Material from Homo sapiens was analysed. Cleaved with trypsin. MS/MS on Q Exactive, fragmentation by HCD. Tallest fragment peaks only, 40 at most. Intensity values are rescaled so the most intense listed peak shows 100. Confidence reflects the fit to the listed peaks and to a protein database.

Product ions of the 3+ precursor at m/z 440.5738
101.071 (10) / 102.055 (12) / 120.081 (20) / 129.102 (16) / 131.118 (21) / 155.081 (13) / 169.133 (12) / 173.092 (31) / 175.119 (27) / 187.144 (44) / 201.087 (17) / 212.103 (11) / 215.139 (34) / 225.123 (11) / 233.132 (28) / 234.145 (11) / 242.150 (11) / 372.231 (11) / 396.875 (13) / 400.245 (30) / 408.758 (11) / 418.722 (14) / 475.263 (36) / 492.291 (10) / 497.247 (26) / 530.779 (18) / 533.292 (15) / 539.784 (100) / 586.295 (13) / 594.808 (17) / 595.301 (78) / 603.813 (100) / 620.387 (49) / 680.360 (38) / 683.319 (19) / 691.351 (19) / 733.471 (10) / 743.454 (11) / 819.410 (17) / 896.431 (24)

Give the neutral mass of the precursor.
Result 1318.700 Da; calc: (m/z − 1.00728) × 3.

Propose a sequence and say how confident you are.
IQEIQTFRER - firm, 99%

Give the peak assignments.
| m/z | ion |
|---|---|
| 101.071 | imm. Q |
| 102.055 | imm. E |
| 120.081 | imm. F |
| 175.119 | y1+ |
| 225.123 | b2-NH3+ |
| 242.150 | b2+ |
| 418.722 | y6++ |
| 475.263 | y7++ |
| 530.779 | y8-H2O++ |
| 539.784 | y8++ |
| 594.808 | y9-H2O++ |
| 603.813 | y9++ |
| 691.351 | y5-NH3+ |
| 819.410 | y6-NH3+ |